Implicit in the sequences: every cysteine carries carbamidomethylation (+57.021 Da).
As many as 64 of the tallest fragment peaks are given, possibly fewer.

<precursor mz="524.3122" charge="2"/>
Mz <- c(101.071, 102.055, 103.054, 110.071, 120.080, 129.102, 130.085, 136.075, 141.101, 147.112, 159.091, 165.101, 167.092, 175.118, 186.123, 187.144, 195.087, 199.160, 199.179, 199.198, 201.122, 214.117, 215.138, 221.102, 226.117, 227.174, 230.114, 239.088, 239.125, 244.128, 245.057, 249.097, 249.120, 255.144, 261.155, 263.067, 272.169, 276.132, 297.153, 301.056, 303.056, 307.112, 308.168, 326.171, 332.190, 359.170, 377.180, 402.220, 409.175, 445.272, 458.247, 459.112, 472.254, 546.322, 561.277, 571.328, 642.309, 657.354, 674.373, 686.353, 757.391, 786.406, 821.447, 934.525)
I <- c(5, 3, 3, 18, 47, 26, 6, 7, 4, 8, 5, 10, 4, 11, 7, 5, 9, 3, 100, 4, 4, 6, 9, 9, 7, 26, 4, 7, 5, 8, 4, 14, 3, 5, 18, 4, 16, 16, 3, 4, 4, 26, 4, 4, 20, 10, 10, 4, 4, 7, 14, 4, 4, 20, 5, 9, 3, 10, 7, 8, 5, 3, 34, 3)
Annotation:
| m/z | ion |
|---|---|
| 147.112 | y(1) +K |
| 261.155 | y(2) +N |
| 332.190 | y(3) +A |
| 445.272 | y(4) +I |
| 546.322 | y(5) +T |
| 674.373 | y(6) +Q |
| 821.447 | y(7) +F |
| 934.525 | y(8) +I |
| 227.174 | b(2) +LI |
| 129.102 | y(1)-H2O |
| 130.085 | y(1)-NH3 |
| 244.128 | y(2)-NH3 |
| 657.354 | y(6)-NH3 |
| 402.220 | y(7)-H2O++ |
| 199.179 | a(2) |
| 187.144 | internal-TI-CO |
| 215.138 | internal-TI |
| 230.114 | internal-QT |
| 276.132 | internal-FQ |
| 359.170 | internal-FQT-H2O |
| 377.180 | internal-FQT |
| 101.071 | immonium Q |
| 120.080 | immonium F |
First choice: LIFQTIANK
Estimated confidence: confident
PTMs: none | Formula: C49H82N12O13 | Calculated mass: 1046.6124 Da | Mass error: -2.5 ppm | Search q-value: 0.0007 | Measured neutral mass: 1046.610 Da | Residues the ladder does not order: none

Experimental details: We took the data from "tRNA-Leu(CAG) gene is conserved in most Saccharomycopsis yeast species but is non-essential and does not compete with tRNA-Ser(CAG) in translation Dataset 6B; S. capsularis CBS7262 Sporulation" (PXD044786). organism=Saccharomycopsis capsularis. The study asks whether the tRNA-Leu(CAG) gene retained in Saccharomycopsis yeasts is used in translation, which would give Leu at CUG codons instead of the usual Ser. This dataset holds proteomes of sporulating Saccharomycopsis capsularis strain CBS7262 cells, analysed as fractionated peptides or whole cell lysate, to check the amino acid decoded at CUG sites. Digestion: trypsin. MS instrument: Q Exactive | fragmentation: HCD.